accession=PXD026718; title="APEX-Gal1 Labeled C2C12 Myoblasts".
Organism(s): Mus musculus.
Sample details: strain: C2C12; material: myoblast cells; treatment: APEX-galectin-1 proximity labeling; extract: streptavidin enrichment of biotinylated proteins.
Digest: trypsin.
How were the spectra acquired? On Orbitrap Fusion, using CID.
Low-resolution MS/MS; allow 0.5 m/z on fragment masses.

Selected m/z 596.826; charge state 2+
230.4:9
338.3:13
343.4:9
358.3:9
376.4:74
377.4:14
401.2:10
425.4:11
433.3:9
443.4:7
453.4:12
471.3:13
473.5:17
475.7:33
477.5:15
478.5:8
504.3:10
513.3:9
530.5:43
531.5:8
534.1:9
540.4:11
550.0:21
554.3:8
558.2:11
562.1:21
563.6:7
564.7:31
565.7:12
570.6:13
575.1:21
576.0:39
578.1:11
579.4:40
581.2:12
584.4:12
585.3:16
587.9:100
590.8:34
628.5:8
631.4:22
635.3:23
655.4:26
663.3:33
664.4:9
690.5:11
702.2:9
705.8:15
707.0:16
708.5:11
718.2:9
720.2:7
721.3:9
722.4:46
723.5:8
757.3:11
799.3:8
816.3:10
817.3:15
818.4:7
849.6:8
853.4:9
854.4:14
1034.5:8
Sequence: EIDISC[Carbamidomethyl]VK[TMT6plex] (prob. 98%)
Elemental formula: C48[13C]4H90N11[15N]O17S
From protein: Ephrin type-B receptor 2 (Ephb2, P54763)
Precursor neutral mass: 1191.637 Da
Order taken from the database: E1-D3
Annotation: 358.3 [b3], 376.4 [y1], 377.4 [y1 13C], 443.4 [a4], 471.3 [b4], 475.7 [y6^2 or y2], 540.4 [b5-H2O], 558.2 [b5], 587.9 [precursor-H2O^2], 635.3 [y3], 718.2 [b6], 722.4 [y4], 723.5 [y4 13C], 799.3 [b7-H2O], 817.3 [b7], 818.4 [b7 13C]